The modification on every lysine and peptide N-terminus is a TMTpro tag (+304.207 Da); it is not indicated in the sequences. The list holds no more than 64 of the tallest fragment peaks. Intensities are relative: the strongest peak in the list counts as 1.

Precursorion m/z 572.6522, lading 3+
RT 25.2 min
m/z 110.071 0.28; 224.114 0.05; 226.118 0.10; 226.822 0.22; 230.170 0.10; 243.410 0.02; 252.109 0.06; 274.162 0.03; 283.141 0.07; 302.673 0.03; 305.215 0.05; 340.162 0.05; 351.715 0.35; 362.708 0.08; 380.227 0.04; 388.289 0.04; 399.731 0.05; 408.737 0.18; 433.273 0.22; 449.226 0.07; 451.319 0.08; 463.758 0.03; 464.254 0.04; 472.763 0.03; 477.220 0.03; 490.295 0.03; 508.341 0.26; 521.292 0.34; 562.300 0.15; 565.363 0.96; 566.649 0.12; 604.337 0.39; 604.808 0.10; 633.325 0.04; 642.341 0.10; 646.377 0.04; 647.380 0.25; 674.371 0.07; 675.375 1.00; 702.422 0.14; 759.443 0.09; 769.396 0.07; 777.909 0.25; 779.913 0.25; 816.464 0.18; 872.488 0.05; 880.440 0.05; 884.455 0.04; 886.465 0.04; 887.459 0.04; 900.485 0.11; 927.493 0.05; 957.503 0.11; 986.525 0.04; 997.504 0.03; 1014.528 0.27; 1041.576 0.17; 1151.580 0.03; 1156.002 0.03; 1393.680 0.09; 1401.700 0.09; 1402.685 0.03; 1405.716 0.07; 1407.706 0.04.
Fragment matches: 675.38 b5, 565.36 y3, 604.34 b4, 351.72 y4^2+, 521.29 y8^2+, 110.07 Imm-H, 1014.53 b9, 508.34 y2, 647.38 a5, 433.27 b1, 816.46 y6, 408.74 y6^2+, 1041.58 y8, 702.42 y4, 566.65 prec-H2O^3+, 900.49 b7, 957.50 b8, 642.34 y12^2+, 226.12 int. PQ, 604.81 b11^2+, 759.44 y5, 451.32 y1, 283.14 int. PQG, 252.11 int. GGH, 305.22 intact tag, 927.49 y7-NH3, 340.16 int. PQGG, 872.49 a7, 464.25 y7-NH3^2+, 380.23 y5^2+, 633.33 b12^2+, 997.50 b9-NH3, 490.30 b2, 472.76 y7^2+, 477.22 int. PQGGH, 1151.58 b10
Best candidate: QGGGAPQGGHGGK
P(correct): 0.99
Runners-up: n/a
PTMs: only the fixed ones
Chemical formula: C60[13C]14H120N20[15N]4O22
Monoisotopic mass: 1714.9360 Da
Precursor mass error: -0.7 ppm
Matched intensity: 75%
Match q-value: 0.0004
Source protein: DEAD-box ATP-dependent RNA helicase RhpA (rhlE, Q6MR64)
Measured neutral mass: 1714.935 Da

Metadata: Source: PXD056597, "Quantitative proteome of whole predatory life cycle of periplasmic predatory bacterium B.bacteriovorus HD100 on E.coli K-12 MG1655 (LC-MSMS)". The sample was sourced from Bdellovibrio bacteriovorus HD100. Sample conditions: strain: HD100 and K-12 MG1655; material: cell pellet; genotype: wild type; medium: Ca/HEPES buffer. Protease for the digest: trypsin. Measured on Orbitrap Fusion Lumos.